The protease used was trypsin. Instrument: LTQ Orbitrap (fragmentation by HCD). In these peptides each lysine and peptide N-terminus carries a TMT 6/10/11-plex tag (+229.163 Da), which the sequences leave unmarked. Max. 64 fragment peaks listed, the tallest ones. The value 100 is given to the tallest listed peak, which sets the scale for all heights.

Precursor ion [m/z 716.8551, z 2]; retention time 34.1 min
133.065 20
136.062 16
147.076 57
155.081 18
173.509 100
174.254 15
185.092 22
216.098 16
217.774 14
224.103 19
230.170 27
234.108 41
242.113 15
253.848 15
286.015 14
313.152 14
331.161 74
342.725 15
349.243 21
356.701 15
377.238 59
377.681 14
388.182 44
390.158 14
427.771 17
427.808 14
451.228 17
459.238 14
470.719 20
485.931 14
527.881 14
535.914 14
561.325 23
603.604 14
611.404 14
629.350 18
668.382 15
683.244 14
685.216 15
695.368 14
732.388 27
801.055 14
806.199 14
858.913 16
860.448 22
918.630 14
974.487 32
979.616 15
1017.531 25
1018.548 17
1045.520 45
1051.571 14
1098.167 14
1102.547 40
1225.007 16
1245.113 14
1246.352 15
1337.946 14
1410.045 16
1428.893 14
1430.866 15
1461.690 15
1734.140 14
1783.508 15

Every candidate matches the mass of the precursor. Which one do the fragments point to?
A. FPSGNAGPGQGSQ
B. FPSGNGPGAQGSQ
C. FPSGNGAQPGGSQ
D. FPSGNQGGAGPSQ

Which one? D, FPSGNQGGAGPSQ.

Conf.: 0.99
Assignments: 147.076 -> y1, 216.098 -> y2-H2O, 224.103 -> int PSG-H2O, 230.170 -> tag ion, 234.108 -> y2, 242.113 -> int PSG, 313.152 -> y3-H2O, 331.161 -> y3, 349.243 -> a1, 377.238 -> b1, 388.182 -> y4, 561.325 -> b3, 732.388 -> b5, 860.448 -> b6, 974.487 -> b8, 1017.531 -> a9, 1045.520 -> b9, 1102.547 -> b10